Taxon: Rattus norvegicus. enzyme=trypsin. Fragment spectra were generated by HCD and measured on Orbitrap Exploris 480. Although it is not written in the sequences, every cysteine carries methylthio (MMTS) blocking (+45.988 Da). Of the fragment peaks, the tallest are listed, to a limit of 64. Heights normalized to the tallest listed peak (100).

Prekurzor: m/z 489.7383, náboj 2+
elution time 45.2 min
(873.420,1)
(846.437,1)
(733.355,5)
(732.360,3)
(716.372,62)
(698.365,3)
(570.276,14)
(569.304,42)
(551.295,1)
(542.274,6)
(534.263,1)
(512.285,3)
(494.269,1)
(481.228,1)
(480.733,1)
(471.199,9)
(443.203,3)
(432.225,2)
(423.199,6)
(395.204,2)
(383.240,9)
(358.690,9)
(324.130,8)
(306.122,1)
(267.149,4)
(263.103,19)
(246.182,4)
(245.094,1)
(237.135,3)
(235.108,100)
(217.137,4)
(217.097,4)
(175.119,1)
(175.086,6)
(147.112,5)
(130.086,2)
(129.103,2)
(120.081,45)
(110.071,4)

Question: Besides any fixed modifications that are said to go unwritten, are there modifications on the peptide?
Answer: None to report.

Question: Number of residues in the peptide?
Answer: Number of residues: 8.

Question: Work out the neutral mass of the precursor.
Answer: Multiplying (m/z − 1.00728) by 2 gives a neutral mass of 977.462 Da.

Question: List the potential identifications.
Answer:
1. DFFGEHVK (99%)

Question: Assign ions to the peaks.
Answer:
147.112  y1
246.182  y2
383.240  y3
512.285  y4
569.304  y5
716.372  y6
358.690  y6 2+
432.225  y7 2+
263.103  b2
129.103  y1-H2O
130.086  y1-NH3
494.269  y4-H2O
551.295  y5-H2O
698.365  y6-H2O
245.094  b2-H2O
235.108  a2
480.733  precursor-H2O 2+
481.228  precursor-NH3 2+
237.135  internal HV
306.122  internal GEH-H2O
324.130  internal GEH
423.199  internal GEHV
471.199  internal FGEH
110.071  immonium H
120.081  immonium F

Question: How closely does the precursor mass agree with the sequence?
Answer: We calculate m/z 489.7376, so the error is +1.4 ppm.

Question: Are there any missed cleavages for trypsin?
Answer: Zero.

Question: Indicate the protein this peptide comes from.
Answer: Glutathione S-transferase kappa 1 (Gstk1, P24473), residues 86 to 93.

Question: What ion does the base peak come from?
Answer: The signal at m/z 235.108 corresponds to a2, namely the first 2 residues (DF), charge 1+, minus CO.